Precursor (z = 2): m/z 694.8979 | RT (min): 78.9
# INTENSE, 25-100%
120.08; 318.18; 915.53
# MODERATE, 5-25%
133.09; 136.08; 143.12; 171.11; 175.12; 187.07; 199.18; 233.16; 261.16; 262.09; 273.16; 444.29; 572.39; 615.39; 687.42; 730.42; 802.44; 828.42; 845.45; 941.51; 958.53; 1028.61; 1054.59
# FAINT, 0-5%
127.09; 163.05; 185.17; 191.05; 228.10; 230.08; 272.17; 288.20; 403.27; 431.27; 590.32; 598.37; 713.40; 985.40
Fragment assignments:
- 120.08: imm. F
- 318.18: b3
- 233.16: int(LF-CO)
- 941.51: y8-NH3
- 175.12: y1
- 828.42: y7-NH3
- 171.11: b2
- 143.12: a2
- 261.16: int(LF)
- 845.45: y7
- 958.53: y8
- 444.29: y4
- 1054.59: y9-NH3
- 730.42: y6
- 615.39: y5
- 598.37: y5-NH3
- 288.20: y2
- 403.27: a4
- 713.40: y6-NH3
- 431.27: b4
Assignment: GLFIIDDK(+43.01)GVLR (90%)
PTMs: carbamylation on K8
Precursor mass error: -0.8 ppm
Share of listed intensity explained: 64%
Backbone bonds with an ion: 9 of 11
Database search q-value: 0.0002
Order taken from the database: G1-L2, G9-V10

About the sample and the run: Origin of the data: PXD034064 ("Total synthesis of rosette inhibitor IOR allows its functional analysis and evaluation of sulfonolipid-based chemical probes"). Enzyme: trypsin.